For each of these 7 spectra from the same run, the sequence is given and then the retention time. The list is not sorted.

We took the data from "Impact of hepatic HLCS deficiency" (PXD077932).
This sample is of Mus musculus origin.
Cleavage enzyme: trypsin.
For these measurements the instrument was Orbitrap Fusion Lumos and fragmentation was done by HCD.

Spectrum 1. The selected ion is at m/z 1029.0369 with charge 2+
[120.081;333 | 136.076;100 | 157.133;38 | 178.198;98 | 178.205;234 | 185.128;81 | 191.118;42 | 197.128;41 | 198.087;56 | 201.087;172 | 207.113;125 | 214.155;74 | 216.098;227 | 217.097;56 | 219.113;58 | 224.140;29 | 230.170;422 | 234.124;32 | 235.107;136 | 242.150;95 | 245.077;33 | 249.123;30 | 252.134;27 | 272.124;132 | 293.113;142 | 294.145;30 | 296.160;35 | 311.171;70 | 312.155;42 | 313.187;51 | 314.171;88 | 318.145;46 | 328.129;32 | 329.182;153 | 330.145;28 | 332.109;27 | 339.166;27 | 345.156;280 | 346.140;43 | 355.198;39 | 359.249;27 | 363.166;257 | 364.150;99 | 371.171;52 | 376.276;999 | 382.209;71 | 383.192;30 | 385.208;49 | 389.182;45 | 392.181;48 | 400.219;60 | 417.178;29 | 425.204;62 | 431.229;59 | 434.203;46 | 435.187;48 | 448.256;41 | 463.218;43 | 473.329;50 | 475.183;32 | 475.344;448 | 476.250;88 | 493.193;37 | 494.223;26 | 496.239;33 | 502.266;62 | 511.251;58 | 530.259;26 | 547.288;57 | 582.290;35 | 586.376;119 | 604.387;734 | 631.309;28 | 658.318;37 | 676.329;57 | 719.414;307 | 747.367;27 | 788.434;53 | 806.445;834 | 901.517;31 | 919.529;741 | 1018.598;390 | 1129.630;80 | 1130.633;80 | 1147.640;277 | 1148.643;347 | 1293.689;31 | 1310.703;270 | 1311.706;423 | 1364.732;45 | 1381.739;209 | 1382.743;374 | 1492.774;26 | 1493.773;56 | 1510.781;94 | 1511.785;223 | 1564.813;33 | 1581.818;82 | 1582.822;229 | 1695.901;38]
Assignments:
y1 376.276
y5 806.445
y6 919.529
y3 604.387
y2 475.344
y9+i 1311.706
tag ion 230.170
y7 1018.598
y8+i 1148.643
immonium F 120.081
y4 719.414
b3-H2O 345.156
y8 1147.640
y9 1310.703
b3 363.166
SQ internal 216.098
y10 1381.739
AE internal 201.087
SQL internal 329.182
YE internal 293.113
b2 235.107
AEA internal 272.124
a2 207.113
y3-H2O 586.376
immonium Y 136.076
EAY internal 364.150
QL internal 242.150
y11 1510.781
LAE internal 314.171
b4 476.250
y12 1581.818
LA internal 185.128
y8-H2O+i 1130.633
y8-H2O 1129.630
QL-CO internal 214.155
SQL-H2O internal 311.171
SQLA internal 400.219
b6 676.329
b5 547.288
b2-H2O 217.097
SQ-H2O internal 198.087
y5-H2O 788.434
QLA internal 313.187
LAEA internal 385.208
AEAY internal 435.187
YEV internal 392.181
b3-NH3 346.140
AYEV internal 463.218
a4 448.256
LA-CO internal 157.133
EAYE internal 493.193
b6-H2O 658.318
LAE-H2O internal 296.160
DE internal 245.077
y6-H2O 901.517
y1-NH3 359.249
SDE internal 332.109
b7 747.367
y11-H2O 1492.774
b5-NH3 530.259
Match: FSQLAEAYEVLSDEVK[+229.1629], probability 99%
Elution time: 71.5 minutes

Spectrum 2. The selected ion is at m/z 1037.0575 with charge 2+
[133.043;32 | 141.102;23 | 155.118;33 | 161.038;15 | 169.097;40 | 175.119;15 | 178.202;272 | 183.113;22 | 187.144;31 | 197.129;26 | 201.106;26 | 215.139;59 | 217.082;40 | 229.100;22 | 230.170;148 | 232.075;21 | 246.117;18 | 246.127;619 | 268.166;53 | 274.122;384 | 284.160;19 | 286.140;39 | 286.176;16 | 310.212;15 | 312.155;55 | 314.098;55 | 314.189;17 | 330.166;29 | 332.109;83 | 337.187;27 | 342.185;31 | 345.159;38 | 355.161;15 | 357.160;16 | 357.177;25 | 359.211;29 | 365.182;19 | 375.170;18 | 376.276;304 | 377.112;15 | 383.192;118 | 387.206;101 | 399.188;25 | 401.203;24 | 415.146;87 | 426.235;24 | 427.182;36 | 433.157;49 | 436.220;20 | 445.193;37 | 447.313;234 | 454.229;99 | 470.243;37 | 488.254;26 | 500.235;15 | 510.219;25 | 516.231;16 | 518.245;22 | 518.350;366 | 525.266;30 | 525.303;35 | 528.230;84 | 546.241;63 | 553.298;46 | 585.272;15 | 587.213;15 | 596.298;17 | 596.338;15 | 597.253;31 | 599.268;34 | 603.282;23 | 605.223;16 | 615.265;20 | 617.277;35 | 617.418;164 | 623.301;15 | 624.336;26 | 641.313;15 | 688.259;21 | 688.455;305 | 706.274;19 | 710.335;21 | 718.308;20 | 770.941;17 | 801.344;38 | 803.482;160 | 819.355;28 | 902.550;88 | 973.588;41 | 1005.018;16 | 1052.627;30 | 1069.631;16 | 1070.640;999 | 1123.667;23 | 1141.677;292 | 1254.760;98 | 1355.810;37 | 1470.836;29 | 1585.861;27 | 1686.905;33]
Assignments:
y9 1070.640
a2 246.127
b2 274.122
y3 518.350
y5 688.455
y1 376.276
y10 1141.677
y2 447.313
y4 617.418
y6 803.482
tag ion 230.170
PAVD internal 383.192
b3 387.206
PAVDA internal 454.229
y11 1254.760
y7 902.550
TDD internal 332.109
IT internal 215.139
TDD-H2O internal 314.098
ITD-H2O internal 312.155
PAV internal 268.166
TDDT internal 433.157
PAVDAV internal 553.298
y8 973.588
AP internal 169.097
TD internal 217.082
AVD internal 286.140
b7-H2O 801.344
ITDD internal 445.193
b4-H2O 470.243
y12 1355.810
y15 1686.905
a1 133.043
IT-CO internal 187.144
y9-H2O 1052.627
y13 1470.836
ITD internal 330.166
a3 359.211
b7 819.355
y14 1585.861
IT-H2O internal 197.129
b4 488.254
AVDA internal 357.177
DTLA internal 401.203
AP-CO internal 141.102
y10-H2O 1123.667
b5 603.282
b6 718.308
TLA internal 286.176
b5-H2O 585.272
Match: C[+57.0215]IITDDTLAPAVDAVAAK[+229.1629], probability 99%
Elution time: 64.1 minutes

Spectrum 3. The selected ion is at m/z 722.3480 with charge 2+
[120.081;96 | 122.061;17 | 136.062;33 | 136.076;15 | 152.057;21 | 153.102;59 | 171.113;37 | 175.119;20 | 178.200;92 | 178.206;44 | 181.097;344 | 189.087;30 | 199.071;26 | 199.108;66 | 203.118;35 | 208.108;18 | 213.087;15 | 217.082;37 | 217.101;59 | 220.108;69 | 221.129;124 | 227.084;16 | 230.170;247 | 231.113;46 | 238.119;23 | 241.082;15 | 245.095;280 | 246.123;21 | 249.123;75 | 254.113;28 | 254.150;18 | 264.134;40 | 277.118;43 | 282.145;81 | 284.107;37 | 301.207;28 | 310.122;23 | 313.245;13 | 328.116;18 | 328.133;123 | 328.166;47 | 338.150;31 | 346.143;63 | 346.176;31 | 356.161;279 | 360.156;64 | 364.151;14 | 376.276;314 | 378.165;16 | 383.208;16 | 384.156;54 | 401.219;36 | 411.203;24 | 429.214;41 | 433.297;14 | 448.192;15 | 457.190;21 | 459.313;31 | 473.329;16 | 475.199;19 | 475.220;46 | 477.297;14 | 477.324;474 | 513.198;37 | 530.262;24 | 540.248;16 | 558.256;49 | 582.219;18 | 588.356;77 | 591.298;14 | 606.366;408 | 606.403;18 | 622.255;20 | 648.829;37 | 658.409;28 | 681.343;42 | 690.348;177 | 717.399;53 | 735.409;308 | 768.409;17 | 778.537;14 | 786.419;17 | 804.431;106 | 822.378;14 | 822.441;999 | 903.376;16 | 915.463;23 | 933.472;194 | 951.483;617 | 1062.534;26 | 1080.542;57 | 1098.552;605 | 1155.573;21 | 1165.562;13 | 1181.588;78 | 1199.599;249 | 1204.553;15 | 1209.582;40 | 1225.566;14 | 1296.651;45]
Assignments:
y5 822.441
y6 951.483
y7 1098.552
y2 477.324
y3 606.366
b2-CH4SO 181.097
y1 376.276
y4 735.409
b2 245.095
y8 1199.599
tag ion 230.170
y6-H2O 933.472
precursor-CH4SO²⁺ 690.348
TF-CO internal 221.129
b3-H2O 328.133
y5-H2O 804.431
immonium F 120.081
b3-CH4SO 282.145
y8-H2O 1181.588
y3-H2O 588.356
TF internal 249.123
PT internal 199.108
TFE-H2O internal 360.156
b3 346.143
a2 217.101
y7-H2O 1080.542
y4-H2O 717.399
b5-CH4SO 558.256
PTF-H2O internal 328.166
TF-H2O internal 231.113
PTFE internal 475.220
y9 1296.651
FE internal 277.118
b4-CH4SO 429.214
y9²⁺ 648.829
ES internal 217.082
PT-CO internal 171.113
PTF internal 346.176
y2-H2O 459.313
ES-CO internal 189.087
ES-H2O internal 199.071
b5 622.255
b4-H2O 475.199
b2-H2O 227.084
b8-CH4SO 903.376
TFE internal 378.165
FES internal 364.151
y8-H2O²⁺ 591.298
Match: M[+15.9949]PTFESEETK[+229.1629], probability 99%
Elution time: 33.6 minutes

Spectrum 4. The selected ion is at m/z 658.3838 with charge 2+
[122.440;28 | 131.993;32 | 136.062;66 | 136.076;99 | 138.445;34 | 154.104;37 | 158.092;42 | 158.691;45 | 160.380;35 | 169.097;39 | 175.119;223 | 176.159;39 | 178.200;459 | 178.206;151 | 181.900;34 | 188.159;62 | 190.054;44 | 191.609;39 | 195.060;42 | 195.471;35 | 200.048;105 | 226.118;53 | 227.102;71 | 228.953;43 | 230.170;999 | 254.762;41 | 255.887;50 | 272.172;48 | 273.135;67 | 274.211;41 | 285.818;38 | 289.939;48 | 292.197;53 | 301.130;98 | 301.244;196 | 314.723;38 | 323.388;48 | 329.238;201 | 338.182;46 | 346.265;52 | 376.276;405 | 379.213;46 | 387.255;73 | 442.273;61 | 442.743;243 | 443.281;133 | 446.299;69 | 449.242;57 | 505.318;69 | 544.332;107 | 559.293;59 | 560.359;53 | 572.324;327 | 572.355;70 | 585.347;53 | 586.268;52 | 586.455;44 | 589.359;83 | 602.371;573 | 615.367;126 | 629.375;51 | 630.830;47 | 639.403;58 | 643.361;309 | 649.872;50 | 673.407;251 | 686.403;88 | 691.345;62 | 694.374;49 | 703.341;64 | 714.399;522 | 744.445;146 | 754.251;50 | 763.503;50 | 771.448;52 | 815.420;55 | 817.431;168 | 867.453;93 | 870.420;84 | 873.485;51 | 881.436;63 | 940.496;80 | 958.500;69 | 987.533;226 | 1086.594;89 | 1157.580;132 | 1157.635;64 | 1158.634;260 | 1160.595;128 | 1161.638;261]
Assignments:
tag ion 230.170
y3 602.371
b5 714.399
y1 376.276
b3 572.324
b4 643.361
y4 673.407
y7 987.533
b1 329.238
a1 301.244
y5 744.445
b2 443.281
a4 615.367
a3 544.332
a5 686.403
b7 940.496
y2 505.318
y3-NH3 585.347
y6 873.485
precursor-NH3²⁺ 649.872
Match: [+229.1629]-VNEAAPEK[+229.1629], probability 99%
Elution time: 31.4 minutes

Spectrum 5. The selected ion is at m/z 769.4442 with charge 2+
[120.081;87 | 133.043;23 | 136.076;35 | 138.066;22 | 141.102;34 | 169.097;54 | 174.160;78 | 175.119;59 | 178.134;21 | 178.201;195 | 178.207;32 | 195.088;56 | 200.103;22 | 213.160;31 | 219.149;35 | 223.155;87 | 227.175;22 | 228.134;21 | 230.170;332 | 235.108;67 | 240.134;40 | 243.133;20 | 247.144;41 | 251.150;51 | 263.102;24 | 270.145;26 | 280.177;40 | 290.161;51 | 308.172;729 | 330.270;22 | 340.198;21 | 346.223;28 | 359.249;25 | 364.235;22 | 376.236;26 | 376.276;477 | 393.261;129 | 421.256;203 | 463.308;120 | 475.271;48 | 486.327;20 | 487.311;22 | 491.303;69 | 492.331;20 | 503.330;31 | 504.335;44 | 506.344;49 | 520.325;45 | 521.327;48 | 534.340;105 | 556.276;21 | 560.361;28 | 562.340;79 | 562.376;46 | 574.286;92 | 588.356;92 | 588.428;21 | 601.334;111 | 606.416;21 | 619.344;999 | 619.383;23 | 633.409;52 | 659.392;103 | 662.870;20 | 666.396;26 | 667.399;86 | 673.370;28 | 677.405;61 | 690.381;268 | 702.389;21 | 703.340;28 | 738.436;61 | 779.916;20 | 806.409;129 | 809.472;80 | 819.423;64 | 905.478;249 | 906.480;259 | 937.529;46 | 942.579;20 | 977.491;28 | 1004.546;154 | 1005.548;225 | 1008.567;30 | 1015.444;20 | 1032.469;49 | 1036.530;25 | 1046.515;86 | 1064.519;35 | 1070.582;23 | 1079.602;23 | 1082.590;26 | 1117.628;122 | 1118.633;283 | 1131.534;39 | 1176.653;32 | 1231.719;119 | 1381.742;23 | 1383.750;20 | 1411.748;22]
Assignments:
b3 308.172
y1 376.276
tag ion 230.170
y6+i 906.480
y6 905.478
b4 421.256
y7 1004.546
a4 393.261
y5 806.409
y8 1117.628
b5 534.340
y3 562.340
y2 491.303
b6 633.409
b3-H2O 290.161
a5 506.344
a3 280.177
y4-H2O 673.370
y1-NH3 359.249
HIL internal 364.235
Match: LGHILVVDEADK[+229.1629], probability 99%
Elution time: 49.0 minutes

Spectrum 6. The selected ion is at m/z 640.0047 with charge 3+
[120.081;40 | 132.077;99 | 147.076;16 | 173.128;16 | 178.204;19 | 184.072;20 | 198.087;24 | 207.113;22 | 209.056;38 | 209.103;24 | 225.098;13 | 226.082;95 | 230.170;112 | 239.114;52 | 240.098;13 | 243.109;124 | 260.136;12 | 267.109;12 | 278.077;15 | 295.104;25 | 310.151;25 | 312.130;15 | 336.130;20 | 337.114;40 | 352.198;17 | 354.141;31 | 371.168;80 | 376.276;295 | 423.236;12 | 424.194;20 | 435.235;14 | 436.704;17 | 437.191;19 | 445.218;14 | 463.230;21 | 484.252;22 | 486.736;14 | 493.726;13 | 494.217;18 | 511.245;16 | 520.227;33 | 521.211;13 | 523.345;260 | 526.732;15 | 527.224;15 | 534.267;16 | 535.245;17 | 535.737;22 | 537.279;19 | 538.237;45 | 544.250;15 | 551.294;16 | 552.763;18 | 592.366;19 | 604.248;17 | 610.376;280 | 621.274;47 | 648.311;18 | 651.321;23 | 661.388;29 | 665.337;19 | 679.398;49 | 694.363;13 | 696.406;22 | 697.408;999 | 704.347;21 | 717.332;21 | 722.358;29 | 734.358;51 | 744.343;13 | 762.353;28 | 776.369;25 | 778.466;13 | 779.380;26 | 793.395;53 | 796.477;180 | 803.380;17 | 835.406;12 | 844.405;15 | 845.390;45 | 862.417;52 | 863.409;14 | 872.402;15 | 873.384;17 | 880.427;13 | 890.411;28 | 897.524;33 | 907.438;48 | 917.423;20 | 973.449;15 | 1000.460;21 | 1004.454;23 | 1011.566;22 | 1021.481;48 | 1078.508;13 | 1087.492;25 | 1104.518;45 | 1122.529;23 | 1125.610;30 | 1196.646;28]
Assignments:
y4 697.408
y1 376.276
y3 610.376
y2 523.345
y5 796.477
b2 243.109
tag ion 230.170
b2-NH3 226.082
b3 371.168
b7 793.395
TH internal 239.114
y4-H2O 679.398
b8 907.438
b9 1021.481
b10-H2O 1104.518
immonium F 120.081
y6 897.524
b3-NH3 354.141
y8 1125.610
b6 722.358
y9 1196.646
b8-NH3 890.411
b7-NH3 776.369
THA internal 310.151
HA internal 209.103
b9-NH3 1004.454
b10 1122.529
y7 1011.566
b4 484.252
b6-H2O 704.347
THAN internal 424.194
y3-H2O 592.366
HANN internal 437.191
b10-H2O²⁺ 552.763
ITH internal 352.198
b9²⁺ 511.245
b8-H2O²⁺ 445.218
a6 694.363
b2-H2O 225.098
y5-H2O 778.466
ITHA internal 423.236
Match: NQQITHANNTVSSFK[+229.1629], probability 99%
Elution time: 33.7 minutes

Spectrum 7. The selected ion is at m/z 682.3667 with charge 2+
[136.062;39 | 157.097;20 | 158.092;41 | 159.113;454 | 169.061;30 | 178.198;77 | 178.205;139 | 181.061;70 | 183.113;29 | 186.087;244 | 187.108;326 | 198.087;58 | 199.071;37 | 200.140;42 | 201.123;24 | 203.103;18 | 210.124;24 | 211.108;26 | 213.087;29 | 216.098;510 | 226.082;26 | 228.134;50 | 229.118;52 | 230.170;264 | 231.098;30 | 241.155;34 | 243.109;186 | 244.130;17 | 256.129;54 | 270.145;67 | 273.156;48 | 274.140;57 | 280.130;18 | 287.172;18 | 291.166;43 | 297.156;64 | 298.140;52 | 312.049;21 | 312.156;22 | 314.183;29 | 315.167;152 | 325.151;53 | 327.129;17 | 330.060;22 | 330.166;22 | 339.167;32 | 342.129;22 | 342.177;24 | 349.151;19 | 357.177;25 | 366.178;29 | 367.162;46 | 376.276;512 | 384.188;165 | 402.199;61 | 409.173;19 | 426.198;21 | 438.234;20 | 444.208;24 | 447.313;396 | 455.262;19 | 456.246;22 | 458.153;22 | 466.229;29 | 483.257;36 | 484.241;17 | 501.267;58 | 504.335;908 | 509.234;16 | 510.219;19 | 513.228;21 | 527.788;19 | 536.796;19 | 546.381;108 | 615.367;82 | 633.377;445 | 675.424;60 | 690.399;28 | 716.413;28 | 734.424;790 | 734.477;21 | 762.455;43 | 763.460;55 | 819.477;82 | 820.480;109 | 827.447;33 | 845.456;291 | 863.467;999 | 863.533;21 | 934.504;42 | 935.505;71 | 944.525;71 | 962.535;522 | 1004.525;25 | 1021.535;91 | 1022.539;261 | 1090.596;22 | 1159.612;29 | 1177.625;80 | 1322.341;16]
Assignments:
y6 863.467
y3 504.335
y5 734.424
y7 962.535
y1 376.276
SQ internal 216.098
a2 159.113
y4 633.377
y2 447.313
b2 187.108
y6-H2O 845.456
tag ion 230.170
b4-H2O 384.188
VSQ internal 315.167
y4-H2O 615.367
y9 1177.625
y7-H2O 944.525
VSQ-H2O internal 297.156
b4 402.199
SQ-H2O internal 198.087
b5 501.267
b3 274.140
b3-H2O 256.129
VE internal 229.118
QV internal 228.134
QV-CO internal 200.140
b5-H2O 483.257
QVE-H2O internal 339.167
ET internal 231.098
ET-H2O internal 213.087
y9-H2O 1159.612
y5-H2O 716.413
VE-H2O internal 211.108
QVE internal 357.177
SQVE internal 444.208
VE-CO internal 201.123
y8 1090.596
VET internal 330.166
VET-H2O internal 312.156
y8-H2O²⁺ 536.796
ET-CO internal 203.103
b5-NH3 484.241
Match: SVSQVETEGAK[+229.1629], probability 99%
Elution time: 25.0 minutes